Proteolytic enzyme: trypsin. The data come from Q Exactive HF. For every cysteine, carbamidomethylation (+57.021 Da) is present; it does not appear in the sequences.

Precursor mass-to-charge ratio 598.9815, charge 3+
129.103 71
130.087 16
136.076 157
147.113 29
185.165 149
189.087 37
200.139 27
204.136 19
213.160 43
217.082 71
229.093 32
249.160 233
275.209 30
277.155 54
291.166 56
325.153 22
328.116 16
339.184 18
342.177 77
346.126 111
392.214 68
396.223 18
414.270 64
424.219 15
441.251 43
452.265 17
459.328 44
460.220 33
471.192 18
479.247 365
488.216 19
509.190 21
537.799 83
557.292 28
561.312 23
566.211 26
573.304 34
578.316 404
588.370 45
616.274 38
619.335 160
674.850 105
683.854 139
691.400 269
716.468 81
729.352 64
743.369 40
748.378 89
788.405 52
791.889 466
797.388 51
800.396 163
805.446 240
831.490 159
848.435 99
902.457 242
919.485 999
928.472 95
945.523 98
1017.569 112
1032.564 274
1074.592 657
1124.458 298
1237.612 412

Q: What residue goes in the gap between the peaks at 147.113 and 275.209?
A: Measured gap 128.096 versus residue mass 128.095: a match to lysine (K).

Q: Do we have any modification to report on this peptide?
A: No reportable modification.

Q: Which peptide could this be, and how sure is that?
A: VLSEEYGWDKEIAKK, probability 0.99

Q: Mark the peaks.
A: 147.113 [y1] | 275.209 [y2] | 459.328 [y4] | 588.370 [y5] | 716.468 [y6] | 831.490 [y7] | 1017.569 [y8] | 1074.592 [y9] | 537.799 [y9^2] | 619.335 [y10^2] | 683.854 [y11^2] | 748.378 [y12^2] | 791.889 [y13^2] | 848.435 [y14^2] | 213.160 [b2] | 129.103 [y1-18] | 130.087 [y1-17] | 674.850 [y11-18^2] | 185.165 [a2] | 328.116 [int(SEE-18)] | 346.126 [int(SEE)] | 509.190 [int(SEEY)] | 136.076 [Y immonium]

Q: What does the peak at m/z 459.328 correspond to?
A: Peak m/z 459.328 -> y4: the last 4 residues (IAKK), charge 1+.

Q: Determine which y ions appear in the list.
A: y1, y2, y4, y5, y6, y7, y8, y9, y10, y11, y12, y13 and y14.

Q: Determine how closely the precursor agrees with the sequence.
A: Calculated m/z: 598.9806; error: +1.5 ppm.